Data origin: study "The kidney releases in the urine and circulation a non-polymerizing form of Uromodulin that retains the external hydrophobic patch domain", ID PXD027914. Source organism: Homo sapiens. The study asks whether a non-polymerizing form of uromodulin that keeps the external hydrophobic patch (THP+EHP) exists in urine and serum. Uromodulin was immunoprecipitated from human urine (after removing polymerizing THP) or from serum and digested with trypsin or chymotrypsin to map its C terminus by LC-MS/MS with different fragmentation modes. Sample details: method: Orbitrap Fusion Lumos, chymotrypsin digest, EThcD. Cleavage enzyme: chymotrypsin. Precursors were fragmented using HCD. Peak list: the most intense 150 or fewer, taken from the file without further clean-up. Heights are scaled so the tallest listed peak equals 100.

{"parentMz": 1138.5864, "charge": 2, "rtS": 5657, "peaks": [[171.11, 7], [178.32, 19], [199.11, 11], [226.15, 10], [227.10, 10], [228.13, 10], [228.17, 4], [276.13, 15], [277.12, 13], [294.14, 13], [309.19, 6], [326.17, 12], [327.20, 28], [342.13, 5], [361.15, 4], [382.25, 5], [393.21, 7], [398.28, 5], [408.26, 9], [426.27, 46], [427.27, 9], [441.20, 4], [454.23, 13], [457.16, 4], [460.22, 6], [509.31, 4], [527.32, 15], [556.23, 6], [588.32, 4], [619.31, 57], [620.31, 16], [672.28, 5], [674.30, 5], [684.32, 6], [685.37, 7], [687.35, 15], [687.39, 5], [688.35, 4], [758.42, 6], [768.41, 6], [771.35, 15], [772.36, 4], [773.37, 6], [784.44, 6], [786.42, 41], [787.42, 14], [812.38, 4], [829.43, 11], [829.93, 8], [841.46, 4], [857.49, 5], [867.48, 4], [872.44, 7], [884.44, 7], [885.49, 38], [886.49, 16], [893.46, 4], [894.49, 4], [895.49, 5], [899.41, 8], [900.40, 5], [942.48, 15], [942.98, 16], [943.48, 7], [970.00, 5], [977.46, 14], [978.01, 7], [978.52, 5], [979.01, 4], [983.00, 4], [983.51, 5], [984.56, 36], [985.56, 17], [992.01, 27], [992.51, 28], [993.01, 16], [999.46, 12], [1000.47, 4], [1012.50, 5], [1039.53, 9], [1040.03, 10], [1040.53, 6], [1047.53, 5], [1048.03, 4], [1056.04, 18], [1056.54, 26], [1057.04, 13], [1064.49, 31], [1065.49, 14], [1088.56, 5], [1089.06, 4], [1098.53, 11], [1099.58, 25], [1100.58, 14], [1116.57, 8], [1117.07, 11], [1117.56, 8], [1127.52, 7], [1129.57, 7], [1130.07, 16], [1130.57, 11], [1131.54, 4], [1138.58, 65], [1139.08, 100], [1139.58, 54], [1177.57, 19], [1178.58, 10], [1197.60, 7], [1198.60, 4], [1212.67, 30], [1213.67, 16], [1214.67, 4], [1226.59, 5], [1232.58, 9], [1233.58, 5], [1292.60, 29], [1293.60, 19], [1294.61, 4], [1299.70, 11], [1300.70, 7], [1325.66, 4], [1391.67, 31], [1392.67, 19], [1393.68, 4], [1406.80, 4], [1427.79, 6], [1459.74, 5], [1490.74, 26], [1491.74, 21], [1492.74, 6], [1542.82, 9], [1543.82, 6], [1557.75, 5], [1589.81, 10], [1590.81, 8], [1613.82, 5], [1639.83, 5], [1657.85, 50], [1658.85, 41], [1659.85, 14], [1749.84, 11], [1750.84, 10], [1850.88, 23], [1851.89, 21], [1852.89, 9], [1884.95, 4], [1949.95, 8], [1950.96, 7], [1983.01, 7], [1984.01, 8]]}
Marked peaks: 294.14 (y(2)) | 393.21 (y(3)) | 619.31 (y(5)) | 977.46 (y(8)) | 1064.49 (y(9)) | 1177.57 (y(10)) | 1292.60 (y(11)) | 1391.67 (y(12)) | 1490.74 (y(13)) | 1589.81 (y(14)) | 1749.84 (y(15)) | 1850.88 (y(16)) | 1949.95 (y(17)) | 1039.53 (y(18)(2+)) | 199.11 (b(2)) | 327.20 (b(3)) | 426.27 (b(4)) | 527.32 (b(5)) | 687.35 (b(6)) | 786.42 (b(7)) | 885.49 (b(8)) | 984.56 (b(9)) | 1099.58 (b(10)) | 1212.67 (b(11)) | 1299.70 (b(12)) | 1427.79 (b(13)) | 1542.82 (b(14)) | 1657.85 (b(15)) | 829.43 (b(15)(2+)) | 942.48 (b(17)(2+)) | 1983.01 (b(18)) | 992.01 (b(18)(2+)) | 1056.04 (b(19)(2+)) | 276.13 (y(2)-H2O) | 277.12 (y(2)-NH3) | 309.19 (b(3)-H2O) | 408.26 (b(4)-H2O) | 509.31 (b(5)-H2O) | 768.41 (b(7)-H2O) | 867.48 (b(8)-H2O) | 1639.83 (b(15)-H2O) | 983.00 (b(18)-H2O(2+)) | 171.11 (a(2)) | 398.28 (a(4)) | 758.42 (a(7)) | 857.49 (a(8)) | 1129.57 (prec-H2O(2+)) | 1130.07 (prec-NH3(2+)) | 1138.58 (prec(2+)) | 226.15 (int. PK) | 227.10 (int. PE) | 228.13 (int. VQ) | 228.17 (int. KV) | 326.17 (int. PEV) | 342.13 (int. DPE) | 361.15 (int. VTC[+57.0215]) | 441.20 (int. DPEV) | 454.23 (int. PEVQ) | 457.16 (int. DDPE) | 460.22 (int. VTC[+57.0215]V) | 685.37 (int. PKVTC[+57.0215]V) | 427.27 (b(4)+i) | 620.31 (y(5)+i) | 688.35 (b(6)+i) | 787.42 (b(7)+i) | 829.93 (b(15)(2+)+i) | 886.49 (b(8)+i) | 942.98 (b(17)(2+)+i) | 943.48 (b(17)(2+)+2i) | 983.51 (b(18)-H2O(2+)+i) | 985.56 (b(9)+i) | 992.51 (b(18)(2+)+i) | 993.01 (b(18)(2+)+2i) | 1040.03 (y(18)(2+)+i) | 1040.53 (y(18)(2+)+2i) | 1056.54 (b(19)(2+)+i) | 1057.04 (b(19)(2+)+2i) | 1065.49 (y(9)+i) | 1100.58 (b(10)+i) | 1130.57 (prec-NH3(2+)+i) | 1139.08 (prec(2+)+i) | 1139.58 (prec(2+)+2i) | 1178.58 (y(10)+i) | 1213.67 (b(11)+i) | 1214.67 (b(11)+2i) | 1293.60 (y(11)+i) | 1294.61 (y(11)+2i) | 1300.70 (b(12)+i) | 1392.67 (y(12)+i) | 1393.68 (y(12)+2i) | 1491.74 (y(13)+i) | 1492.74 (y(13)+2i) | 1543.82 (b(14)+i) | 1590.81 (y(14)+i) | 1658.85 (b(15)+i) | 1659.85 (b(15)+2i) | 1750.84 (y(15)+i) | 1851.89 (y(16)+i) | 1852.89 (y(16)+2i) | 1950.96 (y(17)+i) | 1984.01 (b(18)+i)
Top hit: TPKVTC[+57.0215]VVVDISKDDPEVQF - fairly high
Modifications: carbamidomethylation on C6
Chemical formula: C100H162N24O34S
Precursor mass error: +7.7 ppm
Matched intensity: 84%
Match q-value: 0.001
Neutral mass: 2275.158 Da